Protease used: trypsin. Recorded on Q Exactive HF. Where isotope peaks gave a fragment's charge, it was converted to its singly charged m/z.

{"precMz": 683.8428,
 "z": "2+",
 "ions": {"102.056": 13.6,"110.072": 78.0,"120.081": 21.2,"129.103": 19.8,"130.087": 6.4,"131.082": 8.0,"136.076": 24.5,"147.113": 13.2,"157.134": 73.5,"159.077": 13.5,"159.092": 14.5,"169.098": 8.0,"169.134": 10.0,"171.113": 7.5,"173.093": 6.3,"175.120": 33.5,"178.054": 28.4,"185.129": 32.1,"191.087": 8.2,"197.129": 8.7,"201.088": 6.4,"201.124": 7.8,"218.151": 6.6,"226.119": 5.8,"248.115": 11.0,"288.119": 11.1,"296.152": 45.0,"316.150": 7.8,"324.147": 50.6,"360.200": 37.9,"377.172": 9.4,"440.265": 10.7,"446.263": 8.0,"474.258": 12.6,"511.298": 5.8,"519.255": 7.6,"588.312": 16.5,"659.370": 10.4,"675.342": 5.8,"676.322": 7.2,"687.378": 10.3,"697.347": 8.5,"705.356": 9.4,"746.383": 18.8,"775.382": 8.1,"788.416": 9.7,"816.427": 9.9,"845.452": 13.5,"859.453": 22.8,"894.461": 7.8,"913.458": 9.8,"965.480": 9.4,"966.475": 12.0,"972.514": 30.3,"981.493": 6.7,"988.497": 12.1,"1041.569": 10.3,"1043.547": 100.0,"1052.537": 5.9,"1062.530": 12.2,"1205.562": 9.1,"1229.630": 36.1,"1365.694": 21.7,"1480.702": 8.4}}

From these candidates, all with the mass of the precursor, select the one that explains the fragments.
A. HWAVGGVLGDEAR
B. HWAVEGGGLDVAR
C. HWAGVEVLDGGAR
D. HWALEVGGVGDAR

C.

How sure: 90%
Identified fragments:
102.06  E immonium
110.07  H immonium
159.09  W immonium
175.12  y1
296.15  a2
324.15  b2
360.20  y4
377.17  b3-H2O
588.31  y6
675.34  parent-NH3²⁺
687.38  y7
816.43  y8
972.51  y10
1043.55  y11
1229.63  y12